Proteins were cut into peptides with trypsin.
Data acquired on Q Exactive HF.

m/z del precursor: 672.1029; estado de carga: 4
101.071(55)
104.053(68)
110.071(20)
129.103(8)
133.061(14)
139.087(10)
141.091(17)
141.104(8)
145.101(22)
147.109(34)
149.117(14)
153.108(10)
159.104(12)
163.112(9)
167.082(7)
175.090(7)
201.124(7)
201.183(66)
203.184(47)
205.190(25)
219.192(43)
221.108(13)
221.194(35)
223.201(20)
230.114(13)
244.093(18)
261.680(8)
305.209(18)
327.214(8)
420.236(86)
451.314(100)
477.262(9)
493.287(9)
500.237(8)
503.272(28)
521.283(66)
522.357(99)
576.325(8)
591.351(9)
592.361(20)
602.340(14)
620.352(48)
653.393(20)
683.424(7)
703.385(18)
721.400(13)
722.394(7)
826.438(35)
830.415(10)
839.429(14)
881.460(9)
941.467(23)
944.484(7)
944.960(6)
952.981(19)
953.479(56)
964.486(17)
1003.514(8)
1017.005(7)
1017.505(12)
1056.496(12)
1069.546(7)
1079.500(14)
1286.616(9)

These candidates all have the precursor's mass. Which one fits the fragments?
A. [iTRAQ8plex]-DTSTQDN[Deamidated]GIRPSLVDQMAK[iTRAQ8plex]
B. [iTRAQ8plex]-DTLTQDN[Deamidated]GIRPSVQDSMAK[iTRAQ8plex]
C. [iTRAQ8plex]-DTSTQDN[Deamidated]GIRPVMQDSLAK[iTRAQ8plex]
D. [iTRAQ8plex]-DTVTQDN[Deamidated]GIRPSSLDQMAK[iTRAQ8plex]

Best fit: D
How many b and y ions does each candidate match? 8 for A, 7 for B, 5 for C and 12 for D.

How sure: very likely, 95%
Peaks accounted for:
101.071,imm Q
104.053,imm M
201.124,int TV
230.114,int TQ
244.093,int QD
261.680,y2++
305.209,tag ion
327.214,int GIR
420.236,b1
451.314,y1
493.287,a2
503.272,b2-H2O
521.283,b2
522.357,y2
592.361,a3
602.340,b3-H2O
620.352,b3
653.393,y3
703.385,b4-H2O
721.400,b4
830.415,b13-NH3++
952.981,b15++
964.486,b6
1017.005,b16++
1017.505,b16++ iso1
1079.500,b7